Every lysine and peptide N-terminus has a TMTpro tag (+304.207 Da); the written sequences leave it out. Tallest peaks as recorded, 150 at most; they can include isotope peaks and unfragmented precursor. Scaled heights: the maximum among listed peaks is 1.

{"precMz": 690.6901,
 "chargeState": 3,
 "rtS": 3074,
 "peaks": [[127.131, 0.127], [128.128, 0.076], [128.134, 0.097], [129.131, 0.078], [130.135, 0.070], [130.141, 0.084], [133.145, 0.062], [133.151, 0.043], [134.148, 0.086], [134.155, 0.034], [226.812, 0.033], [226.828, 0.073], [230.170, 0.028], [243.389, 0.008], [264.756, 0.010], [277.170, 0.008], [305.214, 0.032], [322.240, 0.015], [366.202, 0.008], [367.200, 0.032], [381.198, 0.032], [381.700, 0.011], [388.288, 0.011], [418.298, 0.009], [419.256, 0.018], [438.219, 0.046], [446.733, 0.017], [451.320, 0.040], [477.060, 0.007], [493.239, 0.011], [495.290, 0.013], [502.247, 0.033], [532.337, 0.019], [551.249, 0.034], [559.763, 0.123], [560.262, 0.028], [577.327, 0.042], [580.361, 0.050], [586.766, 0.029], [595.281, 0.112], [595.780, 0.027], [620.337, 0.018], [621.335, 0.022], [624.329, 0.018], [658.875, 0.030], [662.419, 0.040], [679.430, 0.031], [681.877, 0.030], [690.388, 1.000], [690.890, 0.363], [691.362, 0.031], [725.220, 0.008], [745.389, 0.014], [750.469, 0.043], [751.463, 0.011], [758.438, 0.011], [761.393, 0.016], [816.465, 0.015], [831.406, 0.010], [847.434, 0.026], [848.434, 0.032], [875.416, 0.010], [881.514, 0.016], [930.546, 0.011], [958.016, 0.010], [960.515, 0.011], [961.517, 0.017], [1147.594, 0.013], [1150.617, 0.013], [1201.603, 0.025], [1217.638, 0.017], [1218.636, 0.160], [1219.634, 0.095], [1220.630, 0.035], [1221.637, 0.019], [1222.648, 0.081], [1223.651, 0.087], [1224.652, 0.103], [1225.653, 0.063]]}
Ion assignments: [(451.320, "y1 +K"), (580.361, "y2 +E"), (679.430, "y3 +V"), (750.469, "y4 +A"), (881.514, "y5 +M"), (495.290, "b1 +W(+3.99)"), (624.329, "b2 +E"), (761.393, "b3 +H"), (381.198, "b3 2+"), (438.219, "b4 2+ +N"), (502.247, "b5 2+ +Q"), (559.763, "b6 2+ +D"), (595.281, "b7 2+ +A"), (493.239, "b5-H2O 2+"), (551.249, "b6-NH3 2+"), (586.766, "b7-NH3 2+"), (305.214, "cleaved tag"), (127.131, "reporter ion"), (128.128, "reporter ion"), (128.134, "reporter ion"), (129.131, "reporter ion"), (130.135, "reporter ion"), (130.141, "reporter ion"), (133.145, "reporter ion"), (133.151, "reporter ion"), (134.148, "reporter ion"), (134.155, "reporter ion"), (381.700, "b3 2+ iso1"), (560.262, "b6 2+ iso1"), (595.780, "b7 2+ iso1")]
Likeliest peptide: W(+3.99)EHNQDAMAVEK
Conf.: highly likely
Monoisotopic mass: 2069.0497 Da | Precursor error: -0.6 ppm | Precursor neutral mass: 2069.048 Da | Order not fixed by the main ion series: none

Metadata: The sample was digested using trypsin. These spectra were measured on Orbitrap Fusion Lumos.